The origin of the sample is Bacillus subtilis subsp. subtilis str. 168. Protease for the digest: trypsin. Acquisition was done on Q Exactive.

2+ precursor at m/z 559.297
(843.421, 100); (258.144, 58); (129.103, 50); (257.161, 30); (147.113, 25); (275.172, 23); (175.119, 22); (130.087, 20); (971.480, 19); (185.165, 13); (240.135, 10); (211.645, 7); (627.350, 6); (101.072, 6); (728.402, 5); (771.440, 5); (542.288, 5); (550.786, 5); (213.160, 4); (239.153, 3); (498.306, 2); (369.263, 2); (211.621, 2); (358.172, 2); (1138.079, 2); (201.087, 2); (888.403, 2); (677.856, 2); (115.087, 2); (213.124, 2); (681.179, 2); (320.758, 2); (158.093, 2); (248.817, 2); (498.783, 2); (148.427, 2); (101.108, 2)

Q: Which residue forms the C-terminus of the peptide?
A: Lysine (K)

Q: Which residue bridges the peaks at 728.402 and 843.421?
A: Peak-to-peak difference 115.019; matches aspartate (D), residue mass 115.027.

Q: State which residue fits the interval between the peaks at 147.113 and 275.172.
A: For a gap of 128.059, the match is glutamine (Q), with residue mass 128.059.

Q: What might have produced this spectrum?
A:
* VIREETDQK, 99%

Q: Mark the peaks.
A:
| m/z | ion |
|---|---|
| 101.072 | immonium Q |
| 101.108 | immonium K |
| 129.103 | y1-18 |
| 130.087 | y1-17 |
| 147.113 | y1 |
| 185.165 | a2 |
| 213.160 | b2 |
| 257.161 | y2-18 |
| 258.144 | y2-17 |
| 275.172 | y2 |
| 369.263 | b3 |
| 498.306 | b4 |
| 550.786 | prec-17^2 |
| 627.350 | b5 |
| 728.402 | b6 |
| 843.421 | b7 |
| 888.403 | y7-17 |
| 971.480 | b8 |

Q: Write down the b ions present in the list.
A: b2, b3, b4, b5, b6, b7 and b8.

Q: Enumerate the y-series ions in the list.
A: y1 and y2.

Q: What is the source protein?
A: RNA-binding protein KhpA (khpA, O31738), residues 26 to 34.

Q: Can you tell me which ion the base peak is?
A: That's b7 at m/z 843.421, in other words the first 7 residues (VIREETD), charge 1+.